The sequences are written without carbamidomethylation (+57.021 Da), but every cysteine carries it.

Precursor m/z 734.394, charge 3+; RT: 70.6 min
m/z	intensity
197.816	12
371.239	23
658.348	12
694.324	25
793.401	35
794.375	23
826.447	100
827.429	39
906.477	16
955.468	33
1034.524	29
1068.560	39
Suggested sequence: NSHVGAGAVLAGVIEPASAEPVR
Conf.: 0.90
Theoretical neutral mass: 2200.1600 Da
Explained intensity: 81%
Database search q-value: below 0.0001
Source protein: 2,3,4,5-tetrahydropyridine-2,6-dicarboxylate N-acetyltransferase (dapH, Q04I77)
Location: 141-163
Observed mass: 2200.160 Da
Ions assigned: 371.239 (y3) | 658.348 (y6) | 694.324 (b8) | 793.401 (b9) | 826.447 (y8) | 906.477 (b10) | 955.468 (y9) | 1034.524 (b12) | 1068.560 (y10)

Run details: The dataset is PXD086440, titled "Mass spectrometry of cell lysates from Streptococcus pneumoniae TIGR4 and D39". Species listed for the study: Streptococcus pneumoniae TIGR4 and Streptococcus pneumoniae D39. Peptides were generated by digestion with trypsin. Analysis was carried out on Q Exactive HF.